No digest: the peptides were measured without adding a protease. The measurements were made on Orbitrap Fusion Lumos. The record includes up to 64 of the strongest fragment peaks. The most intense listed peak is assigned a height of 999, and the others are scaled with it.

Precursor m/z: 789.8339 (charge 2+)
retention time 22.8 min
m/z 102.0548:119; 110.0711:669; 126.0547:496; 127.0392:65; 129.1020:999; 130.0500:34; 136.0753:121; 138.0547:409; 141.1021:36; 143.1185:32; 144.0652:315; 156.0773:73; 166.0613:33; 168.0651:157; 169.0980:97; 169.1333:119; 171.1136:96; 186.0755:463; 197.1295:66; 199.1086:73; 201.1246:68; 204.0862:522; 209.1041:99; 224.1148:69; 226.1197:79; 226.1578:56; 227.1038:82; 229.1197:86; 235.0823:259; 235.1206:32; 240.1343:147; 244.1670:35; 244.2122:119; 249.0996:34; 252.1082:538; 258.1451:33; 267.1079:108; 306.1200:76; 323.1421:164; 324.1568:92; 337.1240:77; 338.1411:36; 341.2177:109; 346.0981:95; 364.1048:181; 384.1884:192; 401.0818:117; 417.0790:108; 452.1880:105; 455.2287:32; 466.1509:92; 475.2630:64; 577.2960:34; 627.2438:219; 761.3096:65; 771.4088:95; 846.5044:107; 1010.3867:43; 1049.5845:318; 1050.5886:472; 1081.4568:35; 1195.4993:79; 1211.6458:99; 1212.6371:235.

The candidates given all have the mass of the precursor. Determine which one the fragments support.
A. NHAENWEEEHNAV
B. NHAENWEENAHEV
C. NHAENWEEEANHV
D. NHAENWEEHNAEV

The answer is B.

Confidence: 99%
Ions assigned:
ion	m/z
y3	384.1884
y4	455.2287
b2	252.1082
b3	323.1421
b4	452.1880
b8	1010.3867
b10	1195.4993
y2-H2O	229.1197
b2-NH3	235.0823
b3-NH3	306.1200
a2	224.1148
imm(E)	102.0548
imm(H)	110.0711